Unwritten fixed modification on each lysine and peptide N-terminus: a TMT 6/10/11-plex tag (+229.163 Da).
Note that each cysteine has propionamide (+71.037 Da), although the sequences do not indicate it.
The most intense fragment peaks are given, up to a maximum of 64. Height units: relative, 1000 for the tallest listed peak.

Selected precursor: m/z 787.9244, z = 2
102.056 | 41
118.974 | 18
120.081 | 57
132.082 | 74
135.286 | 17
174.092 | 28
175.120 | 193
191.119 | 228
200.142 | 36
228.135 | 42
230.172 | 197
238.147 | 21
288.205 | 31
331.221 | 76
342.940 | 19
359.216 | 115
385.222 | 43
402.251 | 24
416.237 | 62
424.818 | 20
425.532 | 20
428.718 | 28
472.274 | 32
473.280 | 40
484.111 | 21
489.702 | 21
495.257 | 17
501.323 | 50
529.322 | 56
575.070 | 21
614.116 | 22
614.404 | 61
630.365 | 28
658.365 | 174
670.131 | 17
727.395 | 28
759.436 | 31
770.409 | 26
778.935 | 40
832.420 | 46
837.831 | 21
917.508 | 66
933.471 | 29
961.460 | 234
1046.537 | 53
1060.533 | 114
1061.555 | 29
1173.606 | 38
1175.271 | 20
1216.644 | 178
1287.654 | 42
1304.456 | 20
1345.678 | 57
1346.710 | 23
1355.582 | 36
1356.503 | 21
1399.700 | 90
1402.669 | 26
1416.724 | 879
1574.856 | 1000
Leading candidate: EGIECEVINLR
Confidence: secure, 99%
Could also be: -
Modifications: only the fixed ones; Molecular formula: C64[13C]4H116N17[15N]O22S; Intensity explained: 55%; Taxon: Mus musculus
What each peak is: y1 at 175.120; y2 at 288.205; y3 at 402.251; y5 at 614.404; y8 at 1046.537; y10 at 1216.644; b1 at 359.216; b2 at 416.237; b3 at 529.322; b4 at 658.365; b5 at 832.420; b6 at 961.460; b7 at 1060.533; b8 at 1173.606; b9 at 1287.654; y3-NH3 at 385.222; a1 at 331.221; a3 at 501.323; precursor at 1574.856; immonium E at 102.056; cleaved tag at 230.172

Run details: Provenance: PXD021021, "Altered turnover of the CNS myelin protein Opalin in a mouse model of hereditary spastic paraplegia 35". Origin (species): Mus musculus. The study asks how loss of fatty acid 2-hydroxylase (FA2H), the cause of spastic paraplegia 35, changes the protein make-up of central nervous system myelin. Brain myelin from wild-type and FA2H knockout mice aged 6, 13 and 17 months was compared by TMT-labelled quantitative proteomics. Myelin purified from brain by sucrose gradient; acetone precipitation, DTT reduction, acrylamide alkylation, trypsin digestion, TMTsixplex labelling, OFFGEL fractionation (12 fractions), StageTip desalting; Easy-nLC C18 60 min gradient, Orbitrap Velos HCD top10. Sample conditions: material: brain myelin; mixed conditions: wild type and FA2H knockout at 6, 13 and 17 months. Proteolysis: trypsin. The peptides were measured on LTQ Orbitrap Velos. Charge deconvolution was applied to those fragments whose charge was readable.